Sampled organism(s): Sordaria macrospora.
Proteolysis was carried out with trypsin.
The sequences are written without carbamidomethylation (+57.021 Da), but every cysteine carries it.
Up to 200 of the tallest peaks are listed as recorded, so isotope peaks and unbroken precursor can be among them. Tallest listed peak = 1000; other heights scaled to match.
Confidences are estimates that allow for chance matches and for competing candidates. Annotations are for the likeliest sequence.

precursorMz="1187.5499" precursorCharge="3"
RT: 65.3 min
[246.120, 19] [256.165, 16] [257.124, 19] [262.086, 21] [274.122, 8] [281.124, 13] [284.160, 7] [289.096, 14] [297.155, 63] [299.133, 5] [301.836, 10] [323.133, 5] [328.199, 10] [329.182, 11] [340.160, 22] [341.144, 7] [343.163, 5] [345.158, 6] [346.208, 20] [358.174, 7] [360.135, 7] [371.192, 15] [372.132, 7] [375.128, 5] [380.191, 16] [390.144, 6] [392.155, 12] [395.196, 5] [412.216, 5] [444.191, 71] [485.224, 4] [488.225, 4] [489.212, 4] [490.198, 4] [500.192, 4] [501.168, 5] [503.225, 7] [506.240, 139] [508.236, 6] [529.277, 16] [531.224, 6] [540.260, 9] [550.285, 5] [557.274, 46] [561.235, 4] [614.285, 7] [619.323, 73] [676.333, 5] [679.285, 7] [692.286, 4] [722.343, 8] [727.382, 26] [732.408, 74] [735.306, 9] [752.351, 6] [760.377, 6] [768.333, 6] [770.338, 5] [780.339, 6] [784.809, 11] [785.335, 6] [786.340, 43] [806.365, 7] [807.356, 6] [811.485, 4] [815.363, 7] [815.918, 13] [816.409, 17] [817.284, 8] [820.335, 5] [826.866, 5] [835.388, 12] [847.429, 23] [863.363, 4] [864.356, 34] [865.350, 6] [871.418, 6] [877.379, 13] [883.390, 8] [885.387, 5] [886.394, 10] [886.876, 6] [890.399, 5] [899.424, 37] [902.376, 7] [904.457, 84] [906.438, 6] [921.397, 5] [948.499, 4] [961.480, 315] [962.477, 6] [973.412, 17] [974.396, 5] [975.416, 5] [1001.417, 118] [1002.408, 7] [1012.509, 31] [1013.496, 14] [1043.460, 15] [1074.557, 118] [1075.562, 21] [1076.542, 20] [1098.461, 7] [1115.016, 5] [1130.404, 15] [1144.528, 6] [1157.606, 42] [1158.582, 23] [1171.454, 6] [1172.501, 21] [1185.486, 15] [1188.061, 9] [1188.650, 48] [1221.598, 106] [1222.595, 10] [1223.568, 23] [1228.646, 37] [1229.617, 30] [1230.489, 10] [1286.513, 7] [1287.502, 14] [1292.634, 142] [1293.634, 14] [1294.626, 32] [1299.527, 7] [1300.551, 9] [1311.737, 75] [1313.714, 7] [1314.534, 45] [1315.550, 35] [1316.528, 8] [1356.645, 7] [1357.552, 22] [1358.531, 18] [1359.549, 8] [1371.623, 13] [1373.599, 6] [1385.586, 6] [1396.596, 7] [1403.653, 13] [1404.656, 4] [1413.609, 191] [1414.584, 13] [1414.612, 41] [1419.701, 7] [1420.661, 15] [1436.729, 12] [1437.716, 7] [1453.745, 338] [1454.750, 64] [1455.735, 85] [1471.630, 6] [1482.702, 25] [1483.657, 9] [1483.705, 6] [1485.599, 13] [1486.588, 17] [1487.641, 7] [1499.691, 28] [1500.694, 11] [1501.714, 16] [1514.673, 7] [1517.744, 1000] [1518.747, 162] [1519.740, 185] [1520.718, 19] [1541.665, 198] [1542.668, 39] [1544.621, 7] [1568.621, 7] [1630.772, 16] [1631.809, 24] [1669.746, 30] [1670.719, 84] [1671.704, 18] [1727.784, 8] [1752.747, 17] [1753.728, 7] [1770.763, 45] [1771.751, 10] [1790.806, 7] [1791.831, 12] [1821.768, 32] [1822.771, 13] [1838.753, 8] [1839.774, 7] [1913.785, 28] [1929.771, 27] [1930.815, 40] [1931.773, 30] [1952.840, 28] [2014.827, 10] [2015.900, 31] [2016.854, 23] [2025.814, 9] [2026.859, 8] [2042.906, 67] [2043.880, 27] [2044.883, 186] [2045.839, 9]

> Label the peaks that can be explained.
346.208  y3 +QAK
506.240  y4 +C
619.323  y5 +I
732.408  y6 +I
847.429  y7 +D
904.457  y8 +G
961.480  y9 +G
1074.557  y10 +L
1221.598  y11 +M[Oxidation]
1292.634  y12 +A
1517.744  y14 +PQ
815.918  y15++ +I
256.165  b3 +AIA
371.192  b4 +D
531.224  b5 +C
735.306  b7 +GF
864.356  b8 +E
1001.417  b9 +H
1098.461  b10 +P
1185.486  b11 +S
1314.534  b12 +E
1413.609  b13 +V
1541.665  b14 +Q
1669.746  b15 +Q
1770.763  b16 +T
1930.815  b17 +C
2043.880  b18 +I
328.199  y3-H2O
329.182  y3-NH3
488.225  y4-H2O
489.212  y4-NH3
529.277  y10-NH3++
1403.653  y13-NH3
1453.745  y14-CH4SO
1223.568  y22-NH3++
1752.747  b16-H2O
1753.728  b16-NH3
877.379  b16-NH3++
1913.785  b17-NH3
2026.859  b18-NH3
503.225  a5
2015.900  a18
257.124  int. QQ
262.086  int. TC
274.122  int. CI
289.096  int. CQ
297.155  int. PQA
340.160  int. QQT-H2O
343.163  int. LGGD
358.174  int. QQT
360.135  int. CQA
372.132  int. QTC-H2O
390.144  int. QTC
444.191  int. PQAM[Oxidation]
557.274  int. PQAM[Oxidation]L
962.477  y9 M+1
1075.562  y10 M+1
1222.595  y11 M+1
1293.634  y12 M+1
1404.656  y13-NH3 M+1
1414.612  b13 M+1
1454.750  y14-CH4SO M+1
1518.747  y14 M+1
1519.740  y14 M+2
1542.668  b14 M+1

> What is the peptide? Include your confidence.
{"AIADCGFEHPSEVQQTCIPQAM[Oxidation]LGGDIICQAK": "firm"}

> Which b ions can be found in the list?
b3, b4, b5, b7, b8, b9, b10, b11, b12, b13, b14, b15, b16, b17 and b18.